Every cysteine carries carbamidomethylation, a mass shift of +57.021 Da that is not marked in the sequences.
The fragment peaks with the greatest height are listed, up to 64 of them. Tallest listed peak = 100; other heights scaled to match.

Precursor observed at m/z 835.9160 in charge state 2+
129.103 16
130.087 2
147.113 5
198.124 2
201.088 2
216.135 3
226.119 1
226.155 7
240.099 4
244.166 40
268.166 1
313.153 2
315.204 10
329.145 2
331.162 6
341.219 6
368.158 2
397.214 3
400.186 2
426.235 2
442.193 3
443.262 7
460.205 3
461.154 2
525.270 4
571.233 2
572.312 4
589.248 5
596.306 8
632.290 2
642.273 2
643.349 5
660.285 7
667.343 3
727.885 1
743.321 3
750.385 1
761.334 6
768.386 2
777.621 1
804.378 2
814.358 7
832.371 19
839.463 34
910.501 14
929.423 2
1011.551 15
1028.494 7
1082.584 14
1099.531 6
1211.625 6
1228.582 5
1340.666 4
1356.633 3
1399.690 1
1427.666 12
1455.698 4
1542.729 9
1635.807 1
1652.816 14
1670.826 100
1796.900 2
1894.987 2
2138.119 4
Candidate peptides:
1. KSDEEATAPVAEQAPK - 99%
Calculated monoisotopic mass: 1669.8159 Da | Precursor error: +0.9 ppm | Explained intensity: 89% | Bonds covered: 15 of 15 | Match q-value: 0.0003
Interpreted peaks: 147.113 -> y1, 244.166 -> y2, 315.204 -> y3, 443.262 -> y4, 643.349 -> y6, 839.463 -> y8, 910.501 -> y9, 1011.551 -> y10, 1082.584 -> y11, 1211.625 -> y12, 1340.666 -> y13, 1455.698 -> y14, 1542.729 -> y15, 216.135 -> b2, 331.162 -> b3, 460.205 -> b4, 589.248 -> b5, 660.285 -> b6, 761.334 -> b7, 832.371 -> b8, 929.423 -> b9, 1028.494 -> b10, 1099.531 -> b11, 1228.582 -> b12, 1356.633 -> b13, 1427.666 -> b14, 129.103 -> y1-H2O, 130.087 -> y1-NH3, 226.155 -> y2-H2O, 426.235 -> y4-NH3, 198.124 -> b2-H2O, 313.153 -> b3-H2O, 442.193 -> b4-H2O, 571.233 -> b5-H2O, 642.273 -> b6-H2O, 743.321 -> b7-H2O, 814.358 -> b8-H2O, 632.290 -> a6, 804.378 -> a8, 1670.826 -> precursor, 201.088 -> EA internal, 268.166 -> APV internal, 329.145 -> AEQ internal, 400.186 -> AEQA internal, 461.154 -> SDEE internal, 525.270 -> PVAEQ internal, 596.306 -> PVAEQA internal

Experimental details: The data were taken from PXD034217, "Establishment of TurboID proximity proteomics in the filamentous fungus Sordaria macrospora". The sample material stems from Sordaria macrospora. Experimental condition: material: mycelium; medium: Sordaria Westergaard's medium with 50 nM biotin and 40 mg/L arginine; time: 4 days growth; treatment: biotin boost 10 µM, 30 min; extract: biotin affinity purification (Strep-Tactin). Enzymatic digestion was performed using trypsin. Measurements were performed with Q Exactive HF as the instrument. Fragment peaks have been charge-reduced to 1+ wherever their charge could be determined.